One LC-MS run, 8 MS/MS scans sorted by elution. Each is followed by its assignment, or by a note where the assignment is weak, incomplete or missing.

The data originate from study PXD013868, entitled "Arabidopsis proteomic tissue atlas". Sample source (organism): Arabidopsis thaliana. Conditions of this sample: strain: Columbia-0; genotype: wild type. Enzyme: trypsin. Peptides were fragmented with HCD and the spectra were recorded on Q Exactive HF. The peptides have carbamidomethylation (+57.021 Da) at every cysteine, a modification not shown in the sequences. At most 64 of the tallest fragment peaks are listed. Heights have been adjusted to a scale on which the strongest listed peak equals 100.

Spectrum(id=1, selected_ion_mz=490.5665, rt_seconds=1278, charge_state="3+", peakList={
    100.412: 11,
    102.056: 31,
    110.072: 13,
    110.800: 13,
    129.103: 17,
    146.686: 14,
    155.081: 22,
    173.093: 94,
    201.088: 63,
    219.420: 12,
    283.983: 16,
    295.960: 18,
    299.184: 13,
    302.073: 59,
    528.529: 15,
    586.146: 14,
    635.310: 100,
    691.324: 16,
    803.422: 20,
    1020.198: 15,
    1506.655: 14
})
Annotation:
ion	m/z
y6+	803.422
y10++	635.310
b2+ +AE	201.088
y11-NH3++	691.324
a2+	173.093
E immonium	102.056
H immonium	110.072
Best hit: AEAEEHEEELKR - uncertain, 60%

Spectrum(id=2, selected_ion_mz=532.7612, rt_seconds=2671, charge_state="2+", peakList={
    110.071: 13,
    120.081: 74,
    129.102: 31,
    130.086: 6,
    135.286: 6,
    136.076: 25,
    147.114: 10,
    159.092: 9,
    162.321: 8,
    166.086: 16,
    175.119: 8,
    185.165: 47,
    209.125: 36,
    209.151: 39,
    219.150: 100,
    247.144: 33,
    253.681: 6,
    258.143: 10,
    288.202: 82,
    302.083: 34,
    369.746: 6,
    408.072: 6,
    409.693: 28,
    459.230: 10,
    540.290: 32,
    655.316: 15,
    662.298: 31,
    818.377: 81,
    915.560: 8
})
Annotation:
ion	m/z
y1+ +R	175.119
y2+ +I	288.202
y4+ +HD	540.290
y5+ +D	655.316
y6+ +Y	818.377
y6++	409.693
y7++ +V	459.230
b2+ +FV	247.144
b5+ +YDH	662.298
a2+	219.150
H immonium	110.071
F immonium	120.081
Y immonium	136.076
Best hit: FVYDHDIR - secure, 99%
Modified residues: none
Monoisotopic mass: 1063.5087 Da
Bonds covered: 7 of 7
Residues whose order the peaks leave open: none

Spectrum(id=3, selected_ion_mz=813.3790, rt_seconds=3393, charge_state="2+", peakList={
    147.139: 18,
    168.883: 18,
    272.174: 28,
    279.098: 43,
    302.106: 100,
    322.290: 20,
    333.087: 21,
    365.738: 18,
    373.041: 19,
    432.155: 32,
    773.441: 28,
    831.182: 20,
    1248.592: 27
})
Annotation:
ion	m/z
y2+ +PR	272.174
y6+	773.441
y11+	1248.592
b2+ +YD	279.098
Best hit: YDVSGSDEPIYQPR - probable, 90%
Modified residues: none
Monoisotopic mass: 1624.7369 Da
Bonds covered: 4 of 13
Residues whose order the peaks leave open: Y1-D2, S4-E8, P9-Q12, P13-R14

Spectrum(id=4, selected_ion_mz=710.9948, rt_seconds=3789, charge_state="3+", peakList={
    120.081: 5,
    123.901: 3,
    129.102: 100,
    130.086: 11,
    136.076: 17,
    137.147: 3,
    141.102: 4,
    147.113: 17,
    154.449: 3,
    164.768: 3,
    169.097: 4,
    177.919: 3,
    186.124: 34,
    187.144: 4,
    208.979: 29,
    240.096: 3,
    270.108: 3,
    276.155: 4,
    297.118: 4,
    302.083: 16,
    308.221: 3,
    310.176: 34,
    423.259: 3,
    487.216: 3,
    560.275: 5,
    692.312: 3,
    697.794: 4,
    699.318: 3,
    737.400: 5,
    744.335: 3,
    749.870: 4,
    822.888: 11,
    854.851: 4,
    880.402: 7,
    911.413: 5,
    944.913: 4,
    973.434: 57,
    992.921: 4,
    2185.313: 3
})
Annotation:
ion	m/z
y1+ +K	147.113
y2+ +Y	310.176
y3+ +L	423.259
y5+ +WQ	737.400
y13++	822.888
y14++ +D	880.402
y15++ +E	944.913
y16++ +G	973.434
b2+ +GK	186.124
b5+ +GED	487.216
b13++	697.794
b15++ +WQ	854.851
b16++ +L	911.413
y1-H2O+	129.102
y1-NH3+	130.086
b2-NH3+	169.097
F immonium	120.081
Y immonium	136.076
Best hit: GKGEDTFGSRDEDWQLYK - probable, 90%
Modified residues: none
Monoisotopic mass: 2129.9654 Da
Bonds covered: 8 of 17
Residues whose order the peaks leave open: G1-K2, T6-D13, W14-Q15

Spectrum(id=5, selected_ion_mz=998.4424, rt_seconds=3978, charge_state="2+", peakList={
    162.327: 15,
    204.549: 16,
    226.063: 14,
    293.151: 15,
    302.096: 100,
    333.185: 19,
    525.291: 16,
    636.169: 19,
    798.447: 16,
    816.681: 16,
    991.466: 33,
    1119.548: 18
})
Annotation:
ion	m/z
y3+ +SAR	333.185
y9+	991.466
y10+ +K	1119.548
Best hit: GYGFCEYKDEETALSAR - uncertain, 60%

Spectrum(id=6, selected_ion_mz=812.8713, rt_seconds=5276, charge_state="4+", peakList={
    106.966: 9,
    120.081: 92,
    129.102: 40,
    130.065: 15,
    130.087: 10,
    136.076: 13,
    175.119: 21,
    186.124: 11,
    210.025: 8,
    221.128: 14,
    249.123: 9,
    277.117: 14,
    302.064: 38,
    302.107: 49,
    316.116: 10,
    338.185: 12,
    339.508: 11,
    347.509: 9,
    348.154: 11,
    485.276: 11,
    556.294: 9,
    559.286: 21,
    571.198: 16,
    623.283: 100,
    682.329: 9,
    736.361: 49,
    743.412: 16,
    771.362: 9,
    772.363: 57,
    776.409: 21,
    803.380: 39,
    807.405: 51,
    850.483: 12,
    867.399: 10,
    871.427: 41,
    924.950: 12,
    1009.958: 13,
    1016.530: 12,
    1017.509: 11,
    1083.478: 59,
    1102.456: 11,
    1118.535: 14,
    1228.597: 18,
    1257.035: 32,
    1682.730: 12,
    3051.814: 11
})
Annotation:
ion	m/z
y6+	623.283
y7+ +I	736.361
y8+ +A	807.405
b2+ +GK	186.124
b7+	743.412
b9+ +LC	1016.530
b18++	1009.958
b19++ +M[Oxidation]	1083.478
b22++ +FEA	1257.035
y1-H2O+	129.102
y1-NH3+	130.087
y6-CH4SO+	559.286
b10-H2O++	556.294
int FE-CO	249.123
int FE	277.117
int FEA	348.154
F immonium	120.081
Best hit: GKPVDFVLCIGDDRSDEDM[Oxidation]FEAIGNAM[Oxidation]SK - probable, 90%
Modified residues: oxidation on M19 and oxidation on M27
Monoisotopic mass: 3247.4472 Da
Bonds covered: 8 of 28
Residues whose order the peaks leave open: G1-K2, P3-V7, L8-C9, I10-D18, F20-E21, G24-K29

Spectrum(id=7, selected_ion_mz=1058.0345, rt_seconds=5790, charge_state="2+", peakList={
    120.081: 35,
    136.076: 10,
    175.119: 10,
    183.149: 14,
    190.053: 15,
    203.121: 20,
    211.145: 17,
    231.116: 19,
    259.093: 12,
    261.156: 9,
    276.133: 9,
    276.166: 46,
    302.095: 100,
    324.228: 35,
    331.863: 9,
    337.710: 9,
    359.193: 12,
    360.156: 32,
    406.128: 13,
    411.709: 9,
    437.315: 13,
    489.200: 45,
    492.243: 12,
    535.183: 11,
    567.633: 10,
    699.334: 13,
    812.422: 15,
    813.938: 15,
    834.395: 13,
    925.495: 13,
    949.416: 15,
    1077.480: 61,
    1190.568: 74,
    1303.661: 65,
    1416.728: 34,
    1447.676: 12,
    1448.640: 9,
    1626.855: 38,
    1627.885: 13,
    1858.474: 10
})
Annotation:
ion	m/z
y1+ +R	175.119
y2+ +T	276.166
y4+ +TD	492.243
y7+ +ENV	834.395
y8+ +D	949.416
y9+ +Q	1077.480
y10+ +L	1190.568
y11+ +L	1303.661
y12+ +I	1416.728
y14+ +PI	1626.855
y14++	813.938
b2+ +VM	231.116
b3+ +E	360.156
b4+ +E	489.200
b6+ +PI	699.334
b7+ +I	812.422
b8+ +L	925.495
a2+	203.121
int PI-CO	183.149
int PI	211.145
int EE	259.093
int PII	324.228
int PIIL	437.315
Best hit: VMEEPIILLQDENVTDTR - secure, 99%
Modified residues: none
Monoisotopic mass: 2114.0565 Da
Bonds covered: 12 of 17
Residues whose order the peaks leave open: V1-M2, P5-I6, E12-V14, T15-D16

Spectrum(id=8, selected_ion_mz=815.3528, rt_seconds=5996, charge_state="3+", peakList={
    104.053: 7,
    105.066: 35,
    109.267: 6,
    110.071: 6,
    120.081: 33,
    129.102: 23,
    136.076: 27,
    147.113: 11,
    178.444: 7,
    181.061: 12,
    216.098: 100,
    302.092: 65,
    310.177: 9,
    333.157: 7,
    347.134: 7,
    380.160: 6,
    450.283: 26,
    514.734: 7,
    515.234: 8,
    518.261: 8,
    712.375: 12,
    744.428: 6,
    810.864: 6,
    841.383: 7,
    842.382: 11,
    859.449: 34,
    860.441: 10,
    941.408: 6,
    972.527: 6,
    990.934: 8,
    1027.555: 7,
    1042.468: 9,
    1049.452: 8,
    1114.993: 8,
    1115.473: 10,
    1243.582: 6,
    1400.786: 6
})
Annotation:
ion	m/z
y1+ +K	147.113
y3+ +FR	450.283
y5+ +FD	712.375
y6+ +F	859.449
y7+ +I	972.527
y16++	941.408
y18++ +TD	1049.452
y19++ +M	1114.993
b2+ +SQ	216.098
b3+ +M	347.134
y1-H2O+	129.102
M immonium	104.053
F immonium	120.081
Best hit: SQMTDSASSGDM[Oxidation]EEIFFDFRK - favoured, 70% / SQM[Oxidation]TDSASSGDMEEIFFDFRK - outside chance, 20%
Positional isomers that this scan does not fully resolve.